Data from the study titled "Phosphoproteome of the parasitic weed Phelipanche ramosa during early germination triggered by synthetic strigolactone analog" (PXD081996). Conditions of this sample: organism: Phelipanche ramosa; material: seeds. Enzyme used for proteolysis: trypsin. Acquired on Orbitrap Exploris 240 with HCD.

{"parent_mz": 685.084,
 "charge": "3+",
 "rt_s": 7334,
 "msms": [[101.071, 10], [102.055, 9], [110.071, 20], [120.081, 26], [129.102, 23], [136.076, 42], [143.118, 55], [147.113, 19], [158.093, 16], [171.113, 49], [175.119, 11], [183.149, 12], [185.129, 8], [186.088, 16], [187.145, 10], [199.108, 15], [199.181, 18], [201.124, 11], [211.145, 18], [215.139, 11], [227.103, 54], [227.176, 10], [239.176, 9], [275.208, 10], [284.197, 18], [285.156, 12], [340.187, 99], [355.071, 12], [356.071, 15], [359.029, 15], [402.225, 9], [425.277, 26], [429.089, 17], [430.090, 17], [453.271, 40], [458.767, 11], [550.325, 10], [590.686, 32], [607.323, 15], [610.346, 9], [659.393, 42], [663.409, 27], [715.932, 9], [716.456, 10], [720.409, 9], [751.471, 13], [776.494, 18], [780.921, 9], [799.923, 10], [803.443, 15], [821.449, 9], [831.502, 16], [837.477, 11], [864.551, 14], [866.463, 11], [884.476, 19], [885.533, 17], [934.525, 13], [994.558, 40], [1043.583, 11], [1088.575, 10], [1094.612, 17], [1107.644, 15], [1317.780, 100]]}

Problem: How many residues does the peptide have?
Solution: The peptide is 18 residues long.

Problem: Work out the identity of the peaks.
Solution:
imm. Q	101.071
imm. E	102.055
y1-18	129.102
imm. Y	136.076
a2	143.118
y1	147.113
b2	171.113
y2	275.208
b3	284.197
int(LPE)	340.187
int(LLPE)	453.271
int(PELLP)	550.325
y15(3+)	590.686
y11(2+)	659.393
int(PELLPL)	663.409
y12(2+)	715.932
y7	831.502
y15(2+)	885.533
y8	994.558
y9	1107.644
y11	1317.780

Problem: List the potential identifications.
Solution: GLLPELLPLLYDQTVIKK 99%